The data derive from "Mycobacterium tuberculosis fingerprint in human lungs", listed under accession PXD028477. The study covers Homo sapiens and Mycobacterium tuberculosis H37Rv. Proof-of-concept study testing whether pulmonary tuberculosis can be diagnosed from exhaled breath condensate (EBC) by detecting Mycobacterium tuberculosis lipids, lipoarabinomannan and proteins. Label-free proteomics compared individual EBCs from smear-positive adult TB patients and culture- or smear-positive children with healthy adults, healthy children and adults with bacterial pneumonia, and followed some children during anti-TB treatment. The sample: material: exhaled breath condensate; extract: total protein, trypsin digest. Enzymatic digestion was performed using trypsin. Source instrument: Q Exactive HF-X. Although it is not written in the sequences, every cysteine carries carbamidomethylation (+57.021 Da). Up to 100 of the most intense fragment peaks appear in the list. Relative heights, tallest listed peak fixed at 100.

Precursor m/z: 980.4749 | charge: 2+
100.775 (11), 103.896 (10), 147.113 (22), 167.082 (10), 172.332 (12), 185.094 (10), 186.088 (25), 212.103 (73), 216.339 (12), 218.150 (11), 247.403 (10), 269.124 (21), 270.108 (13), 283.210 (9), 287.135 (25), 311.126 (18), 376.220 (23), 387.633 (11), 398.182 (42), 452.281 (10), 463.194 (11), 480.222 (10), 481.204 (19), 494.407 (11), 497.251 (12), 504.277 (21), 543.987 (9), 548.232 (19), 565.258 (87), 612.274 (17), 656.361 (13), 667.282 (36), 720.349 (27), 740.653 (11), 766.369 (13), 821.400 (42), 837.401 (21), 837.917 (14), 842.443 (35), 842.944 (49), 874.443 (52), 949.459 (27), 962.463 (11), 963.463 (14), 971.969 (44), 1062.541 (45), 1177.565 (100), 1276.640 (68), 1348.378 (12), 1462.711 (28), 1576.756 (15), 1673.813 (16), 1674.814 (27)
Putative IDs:
1) QGTPNWVDLQTTDQSAAK (almost certain, 99%)
Modified residues: none | Error: +1.0 ppm | Cleavages seen: 14 of 17 | From protein: Putative glyoxylase CFP32 (cfp32, P9WIR3) | Residues: 9-26 | Observed mass: 1958.935 Da
Assigned peaks: {"y11": 1177.565, "int. PN": 212.103, "y12": 1276.640, "y10": 1062.541, "precursor-NH3(2+)": 971.969, "int. PNW": 398.182, "y8": 821.400, "b6-NH3": 667.282, "y13": 1462.711, "y9": 949.459, "y15 isotope": 1674.814, "y7": 720.349, "b2": 186.088, "b3": 287.135, "y4": 376.220, "y1": 147.113, "b3-H2O": 269.124, "y5": 504.277, "y15(2+)": 837.401, "b5-NH3": 481.204, "int. PNWVD": 612.274, "y15": 1673.813, "y14": 1576.756, "b3-NH3": 270.108, "int. PNWV": 497.251, "y2": 218.150, "b5-H2O": 480.222}